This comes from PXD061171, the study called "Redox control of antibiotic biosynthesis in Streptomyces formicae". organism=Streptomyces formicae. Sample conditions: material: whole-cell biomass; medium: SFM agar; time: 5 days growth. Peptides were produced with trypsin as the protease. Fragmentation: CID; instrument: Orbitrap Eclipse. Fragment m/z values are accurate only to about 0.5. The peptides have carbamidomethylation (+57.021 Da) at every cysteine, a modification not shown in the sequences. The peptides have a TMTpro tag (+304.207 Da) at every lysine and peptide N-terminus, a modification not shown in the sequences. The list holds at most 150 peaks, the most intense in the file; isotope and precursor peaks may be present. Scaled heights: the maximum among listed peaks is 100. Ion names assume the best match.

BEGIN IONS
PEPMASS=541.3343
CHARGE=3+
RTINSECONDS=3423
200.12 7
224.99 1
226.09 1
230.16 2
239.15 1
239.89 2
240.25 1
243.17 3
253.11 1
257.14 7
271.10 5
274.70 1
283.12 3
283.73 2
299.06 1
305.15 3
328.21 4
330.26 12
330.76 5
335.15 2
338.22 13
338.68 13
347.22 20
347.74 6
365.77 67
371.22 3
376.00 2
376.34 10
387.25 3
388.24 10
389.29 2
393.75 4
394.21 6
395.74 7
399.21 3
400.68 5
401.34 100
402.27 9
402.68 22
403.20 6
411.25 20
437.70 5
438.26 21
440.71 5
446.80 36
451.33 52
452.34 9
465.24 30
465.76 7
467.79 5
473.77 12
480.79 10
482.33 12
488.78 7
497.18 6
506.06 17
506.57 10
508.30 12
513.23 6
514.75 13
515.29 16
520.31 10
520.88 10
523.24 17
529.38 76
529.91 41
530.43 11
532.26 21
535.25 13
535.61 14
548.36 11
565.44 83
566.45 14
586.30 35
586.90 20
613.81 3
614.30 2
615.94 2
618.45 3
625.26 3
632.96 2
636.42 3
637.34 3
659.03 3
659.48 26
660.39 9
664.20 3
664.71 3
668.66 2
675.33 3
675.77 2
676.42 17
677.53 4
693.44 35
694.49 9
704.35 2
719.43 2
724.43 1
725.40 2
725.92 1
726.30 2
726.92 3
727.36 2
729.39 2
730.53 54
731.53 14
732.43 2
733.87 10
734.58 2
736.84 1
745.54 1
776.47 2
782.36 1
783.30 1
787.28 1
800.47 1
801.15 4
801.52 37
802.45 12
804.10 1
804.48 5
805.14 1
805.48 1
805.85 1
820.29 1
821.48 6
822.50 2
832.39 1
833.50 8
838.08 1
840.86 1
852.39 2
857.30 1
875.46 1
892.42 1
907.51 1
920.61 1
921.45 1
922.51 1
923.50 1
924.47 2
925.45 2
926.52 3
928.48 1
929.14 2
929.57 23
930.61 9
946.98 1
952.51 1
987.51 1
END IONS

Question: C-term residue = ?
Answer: Lysine, symbol K.

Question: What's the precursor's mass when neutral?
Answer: 1620.981 Da, i.e. (m/z − 1.00728) × 3.

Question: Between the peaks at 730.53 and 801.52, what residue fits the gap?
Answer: Measured gap 70.99 versus residue mass 71.04: a match to alanine (A).

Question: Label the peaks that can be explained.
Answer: y_1 +K at 451.33 | y_2 +N at 565.44 | y_3 +Q at 693.44 | y_3++ at 347.22 | y_4 +Q at 821.48 | y_4++ at 411.25 | y_5++ +A at 446.80 | y_6++ +A at 482.33 | b_3 +QIL at 659.48 | b_4 +A at 730.53 | b_4++ at 365.77 | b_5 +A at 801.52 | b_5++ at 401.34 | b_6 +Q at 929.57 | b_6++ at 465.24 | b_7++ +Q at 529.38 | b_8++ +N at 586.30 | y_2-NH3 at 548.36 | y_3-NH3 at 676.42 | b_7-H2O++ at 520.31 | precursor-H2O+++ at 535.61 | y_1 isotope at 452.34 | y_2 isotope at 566.45 | b_3 isotope at 660.39 | y_3-NH3 isotope at 677.53 | y_3 isotope at 694.49 | b_4 isotope at 731.53 | b_5 isotope at 802.45 | y_4 isotope at 822.50 | b_6 isotope at 930.61

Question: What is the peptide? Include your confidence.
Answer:
* QILAAQQNK (0.99)

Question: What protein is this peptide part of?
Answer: Putative ATP-dependent helicase (KY5_0529, A0A291Q215), residues 549 to 557; it is shared, with other genes numbering 1.

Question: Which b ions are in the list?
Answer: b3, b4, b5, b6, b7 and b8.

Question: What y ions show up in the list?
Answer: y1, y2, y3, y4, y5 and y6.